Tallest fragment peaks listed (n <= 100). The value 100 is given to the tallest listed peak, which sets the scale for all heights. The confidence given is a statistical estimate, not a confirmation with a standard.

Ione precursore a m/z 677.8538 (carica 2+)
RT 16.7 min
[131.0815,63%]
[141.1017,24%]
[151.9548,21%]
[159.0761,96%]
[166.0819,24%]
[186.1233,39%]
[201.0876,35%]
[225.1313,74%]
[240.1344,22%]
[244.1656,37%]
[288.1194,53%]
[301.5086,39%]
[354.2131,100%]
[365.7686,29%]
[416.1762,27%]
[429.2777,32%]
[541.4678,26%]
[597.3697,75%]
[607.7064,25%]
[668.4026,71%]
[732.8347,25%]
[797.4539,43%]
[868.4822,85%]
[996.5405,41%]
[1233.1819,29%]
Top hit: SAEAGAAEAPAK[+57.0215]PK
Est. probability: 0.90
Modified residues: carbamidomethylation on K12 | Chemical formula: C57H95N17O21 | Theoretical neutral mass: 1353.6888 Da | Error: +3.1 ppm | Bonds covered: 10 of 13 | Measured neutral mass: 1353.693 Da
Assigned peaks: 354.2131 -> internal PAK[+57.0215] | 159.0761 -> b2 | 868.4822 -> y8 | 597.3697 -> y5 | 668.4026 -> y6 | 131.0815 -> a2 | 288.1194 -> b3 | 797.4539 -> y7 | 996.5405 -> y10 | 244.1656 -> y2 | 201.0876 -> internal AE | 429.2777 -> y3 | 416.1762 -> b5 | 240.1344 -> internal APA

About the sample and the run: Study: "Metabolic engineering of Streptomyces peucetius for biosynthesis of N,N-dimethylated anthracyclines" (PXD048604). This sample is of Streptomyces peucetius subsp. caesius origin. Digestion enzyme: trypsin. Precursors were fragmented using HCD; instrument: Q Exactive HF.